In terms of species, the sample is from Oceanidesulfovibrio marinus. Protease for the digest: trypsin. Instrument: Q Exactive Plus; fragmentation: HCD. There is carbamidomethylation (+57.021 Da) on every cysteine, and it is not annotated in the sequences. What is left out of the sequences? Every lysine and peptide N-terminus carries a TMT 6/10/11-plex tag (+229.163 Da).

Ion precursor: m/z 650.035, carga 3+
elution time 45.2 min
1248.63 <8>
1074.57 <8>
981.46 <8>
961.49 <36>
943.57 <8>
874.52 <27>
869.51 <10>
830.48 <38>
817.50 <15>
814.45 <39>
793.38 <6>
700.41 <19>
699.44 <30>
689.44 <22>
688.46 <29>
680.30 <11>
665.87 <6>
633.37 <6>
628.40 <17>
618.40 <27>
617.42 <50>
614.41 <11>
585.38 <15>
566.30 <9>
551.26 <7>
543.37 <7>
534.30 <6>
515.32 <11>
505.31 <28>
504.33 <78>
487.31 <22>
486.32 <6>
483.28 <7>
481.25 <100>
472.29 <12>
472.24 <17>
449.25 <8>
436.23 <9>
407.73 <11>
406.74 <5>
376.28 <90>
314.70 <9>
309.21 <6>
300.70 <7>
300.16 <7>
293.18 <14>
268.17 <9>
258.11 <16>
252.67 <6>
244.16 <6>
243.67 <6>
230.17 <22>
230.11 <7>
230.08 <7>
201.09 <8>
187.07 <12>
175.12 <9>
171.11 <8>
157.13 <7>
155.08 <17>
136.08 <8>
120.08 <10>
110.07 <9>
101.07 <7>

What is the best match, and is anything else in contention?
ELLDNM(+15.99)LGEALQK
Confidence: 99%

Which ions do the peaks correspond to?
m/z 376.28: y1
m/z 504.33: y2
m/z 252.67: y2++
m/z 617.42: y3
m/z 309.21: y3++
m/z 688.46: y4
m/z 817.50: y5
m/z 874.52: y6
m/z 472.29: b2
m/z 585.38: b3
m/z 700.41: b4
m/z 814.45: b5
m/z 961.49: b6
m/z 1074.57: b7
m/z 486.32: y2-H2O
m/z 487.31: y2-NH3
m/z 244.16: y2-NH3++
m/z 171.11: internal LG
m/z 187.07: internal GE
m/z 201.09: internal EA
m/z 230.08: internal DN
m/z 258.11: internal GEA
m/z 300.16: internal LGE
m/z 101.07: imm. Q
m/z 230.17: tag ion